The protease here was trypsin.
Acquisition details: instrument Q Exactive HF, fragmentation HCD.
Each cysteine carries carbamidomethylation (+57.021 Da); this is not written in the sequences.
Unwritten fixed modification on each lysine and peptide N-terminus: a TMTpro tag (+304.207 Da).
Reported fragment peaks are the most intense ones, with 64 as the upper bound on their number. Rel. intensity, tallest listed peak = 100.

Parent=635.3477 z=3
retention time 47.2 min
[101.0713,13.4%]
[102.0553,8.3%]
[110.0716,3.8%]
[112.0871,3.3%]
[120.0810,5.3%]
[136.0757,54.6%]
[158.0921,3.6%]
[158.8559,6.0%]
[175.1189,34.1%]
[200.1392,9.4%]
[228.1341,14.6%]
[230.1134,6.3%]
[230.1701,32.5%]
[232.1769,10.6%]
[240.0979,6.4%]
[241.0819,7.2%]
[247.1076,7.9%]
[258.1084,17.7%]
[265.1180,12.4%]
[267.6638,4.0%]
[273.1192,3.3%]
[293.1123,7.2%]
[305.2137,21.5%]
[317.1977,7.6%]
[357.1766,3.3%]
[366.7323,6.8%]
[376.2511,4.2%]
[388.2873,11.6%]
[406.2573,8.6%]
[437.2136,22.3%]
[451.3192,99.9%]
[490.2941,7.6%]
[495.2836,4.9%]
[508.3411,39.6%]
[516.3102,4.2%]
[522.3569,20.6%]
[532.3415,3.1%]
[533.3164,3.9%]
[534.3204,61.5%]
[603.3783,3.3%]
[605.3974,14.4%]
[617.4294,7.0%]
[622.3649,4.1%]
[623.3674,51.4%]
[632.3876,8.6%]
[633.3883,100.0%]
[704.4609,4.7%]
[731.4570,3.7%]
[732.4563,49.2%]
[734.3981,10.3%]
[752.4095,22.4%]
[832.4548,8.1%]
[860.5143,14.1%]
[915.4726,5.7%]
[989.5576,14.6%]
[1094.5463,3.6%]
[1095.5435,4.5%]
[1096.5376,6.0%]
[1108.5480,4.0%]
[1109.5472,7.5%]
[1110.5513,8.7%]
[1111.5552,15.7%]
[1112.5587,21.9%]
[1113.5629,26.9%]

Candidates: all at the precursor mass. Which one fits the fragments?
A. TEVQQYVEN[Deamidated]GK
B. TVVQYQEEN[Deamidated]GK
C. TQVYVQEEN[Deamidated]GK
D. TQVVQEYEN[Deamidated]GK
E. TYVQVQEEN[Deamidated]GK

Option: D; peptide: TQVVQEYEN[Deamidated]GK.

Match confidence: confident
Interpreted peaks:
451.3192	y1+
508.3411	y2+
623.3674	y3+
752.4095	y4+
915.4726	y5+
406.2573	b1+
534.3204	b2+
633.3883	b3+
732.4563	b4+
860.5143	b5+
989.5576	b6+
734.3981	y4-H2O+
516.3102	b2-H2O+
605.3974	a3+
704.4609	a4+
200.1392	int(QV-CO)
228.1341	int(QV)
230.1134	int(QE-CO)
240.0979	int(QE-H2O)
258.1084	int(QE)
265.1180	int(EY-CO)
293.1123	int(EY)
357.1766	int(VQE)
101.0713	imm(Q)
102.0553	imm(E)
136.0757	imm(Y)
305.2137	whole tag